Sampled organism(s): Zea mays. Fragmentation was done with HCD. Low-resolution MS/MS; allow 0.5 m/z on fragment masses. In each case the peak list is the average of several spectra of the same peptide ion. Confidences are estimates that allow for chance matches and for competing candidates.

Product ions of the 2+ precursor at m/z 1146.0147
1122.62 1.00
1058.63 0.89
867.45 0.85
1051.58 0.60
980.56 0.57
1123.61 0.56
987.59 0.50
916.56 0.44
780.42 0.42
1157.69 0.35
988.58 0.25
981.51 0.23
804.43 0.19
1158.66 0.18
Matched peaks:
780.42 y7+
867.45 y8+ +S
980.56 y9+ +L
1051.58 y10+ +A
1122.62 y11+ +A
981.51 y9+ 13C
1123.61 y11+ 13C
Best hit: SSSAIGGS[+79.9663]DDLVAALSGM[+15.9949]NLSSR (very low); alternatively SSS[+79.9663]AIGGSDDLVAALSGM[+15.9949]NLSSR (very low); alternatively SS[+79.9663]SAIGGSDDLVAALSGM[+15.9949]NLSSR (very low); alternatively S[+79.9663]SSAIGGSDDLVAALSGM[+15.9949]NLSSR (very low)
Positional isomers that this scan does not fully resolve.